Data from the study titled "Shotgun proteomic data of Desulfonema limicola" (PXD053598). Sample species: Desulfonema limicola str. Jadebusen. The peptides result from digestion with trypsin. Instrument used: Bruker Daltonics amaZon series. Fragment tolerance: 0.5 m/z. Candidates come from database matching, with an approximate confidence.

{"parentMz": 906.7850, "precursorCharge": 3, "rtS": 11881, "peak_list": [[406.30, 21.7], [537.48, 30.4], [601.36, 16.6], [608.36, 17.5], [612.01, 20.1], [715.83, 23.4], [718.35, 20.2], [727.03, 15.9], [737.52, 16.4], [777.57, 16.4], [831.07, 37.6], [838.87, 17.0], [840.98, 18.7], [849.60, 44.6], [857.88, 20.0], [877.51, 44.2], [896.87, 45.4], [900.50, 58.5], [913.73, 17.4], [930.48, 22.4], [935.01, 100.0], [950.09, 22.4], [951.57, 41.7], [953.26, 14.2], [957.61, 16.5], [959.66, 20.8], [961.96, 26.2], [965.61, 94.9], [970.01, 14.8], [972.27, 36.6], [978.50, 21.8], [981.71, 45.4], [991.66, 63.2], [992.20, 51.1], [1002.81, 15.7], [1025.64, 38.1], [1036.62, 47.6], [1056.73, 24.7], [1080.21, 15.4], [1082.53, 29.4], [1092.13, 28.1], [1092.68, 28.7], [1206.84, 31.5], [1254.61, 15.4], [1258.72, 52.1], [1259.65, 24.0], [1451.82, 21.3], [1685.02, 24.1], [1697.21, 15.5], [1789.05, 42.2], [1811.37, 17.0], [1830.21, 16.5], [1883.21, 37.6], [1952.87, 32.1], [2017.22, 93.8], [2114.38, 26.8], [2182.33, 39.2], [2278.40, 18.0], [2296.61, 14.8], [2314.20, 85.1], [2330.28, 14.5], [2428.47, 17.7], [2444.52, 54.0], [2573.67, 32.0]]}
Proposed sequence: VLVENFDIKPIGEVEADIEAMMAGK
Match probability: 0.99
Competing matches: none close
PTMs: none
Chemical formula: C120H196N28O39S2
Precursor error: -11.9 ppm
Intensity explained: 40%
Bond coverage: 14 of 24
From protein: Hydroxylamine reductase (hcp, A0A975GIJ6)
Protein positions: 523-547
What each peak is: 406.30 -> y4; 537.48 -> y5 +M; 608.36 -> y6 +A; 737.52 -> y7 +E; 965.61 -> y9 +DI; 1036.62 -> y10 +A; 831.07 -> y16(2+); 1789.05 -> y17 +K; 951.57 -> y18(2+) +I; 2017.22 -> y19 +D; 2278.40 -> y21 +NF; 777.57 -> b14(2+); 877.51 -> b16(2+) +EA; 935.01 -> b17(2+) +D; 991.66 -> b18(2+) +I; 2182.33 -> b20 +EA; 2444.52 -> b22 +MM; 913.73 -> b8-NH3; 1082.53 -> y20(2+) or b20-H2O(2+)